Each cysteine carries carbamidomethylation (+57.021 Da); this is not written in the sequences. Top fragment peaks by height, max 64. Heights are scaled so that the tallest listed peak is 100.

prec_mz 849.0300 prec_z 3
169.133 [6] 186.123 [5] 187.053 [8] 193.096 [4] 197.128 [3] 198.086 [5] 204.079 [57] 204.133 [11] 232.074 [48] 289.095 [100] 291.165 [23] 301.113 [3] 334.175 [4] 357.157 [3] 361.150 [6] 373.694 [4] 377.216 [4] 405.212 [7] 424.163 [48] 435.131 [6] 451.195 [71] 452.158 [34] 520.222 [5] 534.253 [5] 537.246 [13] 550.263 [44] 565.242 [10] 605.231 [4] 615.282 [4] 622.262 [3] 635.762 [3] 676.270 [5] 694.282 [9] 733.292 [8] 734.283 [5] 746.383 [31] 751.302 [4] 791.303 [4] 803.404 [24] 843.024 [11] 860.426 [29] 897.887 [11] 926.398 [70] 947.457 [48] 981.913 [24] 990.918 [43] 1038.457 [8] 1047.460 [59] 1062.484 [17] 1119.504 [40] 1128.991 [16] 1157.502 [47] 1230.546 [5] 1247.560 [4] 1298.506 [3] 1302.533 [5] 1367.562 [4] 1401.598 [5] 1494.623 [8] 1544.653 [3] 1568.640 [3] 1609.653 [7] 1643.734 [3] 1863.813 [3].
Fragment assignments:
* 204.133 = y_2 +GK
* 291.165 = y_3 +S
* 451.195 = y_4 +C
* 550.263 = y_5 +V
* 746.383 = y_7 +PV
* 373.694 = y_7^2
* 803.404 = y_8 +G
* 860.426 = y_9 +G
* 947.457 = y_10 +S
* 1062.484 = y_11 +D
* 1119.504 = y_12 +G
* 1247.560 = y_13 +Q
* 1494.623 = y_15 +SC
* 1609.653 = y_16 +D
* 897.887 = y_18^2 +GK
* 926.398 = y_19^2 +G
* 990.918 = y_20^2 +E
* 1047.460 = y_21^2 +L
* 1128.991 = y_22^2 +Y
* 1157.502 = y_23^2 +G
* 232.074 = b_2 +CA
* 289.095 = b_3 +G
* 452.158 = b_4 +Y
* 565.242 = b_5 +L
* 694.282 = b_6 +E
* 751.302 = b_7 +G
* 1298.506 = b_12
* 186.123 = y_2-H2O
* 1230.546 = y_13-NH3
* 615.282 = y_13-H2O^2
* 981.913 = y_20-H2O^2
* 1038.457 = y_21-H2O^2
* 676.270 = b_6-H2O
* 733.292 = b_7-H2O
* 791.303 = b_15-NH3^2
* 204.079 = a_2
* 424.163 = a_4
* 537.246 = a_5
* 843.024 = precursor-H2O^3
* 169.133 = internal PV-CO
* 197.128 = internal PV
* 301.113 = internal QGD
* 334.175 = internal GYL
* 405.212 = internal AGYL
Sequences that fit:
  CAGYLEGGKDSCQGDSGGPVVCSGK 0.99
Calculated mass: 2544.0679 Da | Mass error: +0.1 ppm | Backbone bonds with an ion: 19 of 24 | Organism: Bos taurus

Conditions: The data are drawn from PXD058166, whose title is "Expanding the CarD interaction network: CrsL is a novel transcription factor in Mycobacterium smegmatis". Organism: Mycolicibacterium smegmatis. Sample details: material: cells; genotype: ApeB-FLAG; treatment: anhydrotetracycline induction; dose: 10 ng/mL anhydrotetracycline; time: stationary phase (24 h); medium: Middlebrook 7H9 with 0.2% glycerol and 0.05% Tween 80; extract: anti-FLAG immunoprecipitation eluate. Protein digestion was performed with trypsin. Instrument and fragmentation method: Orbitrap Fusion Lumos, HCD.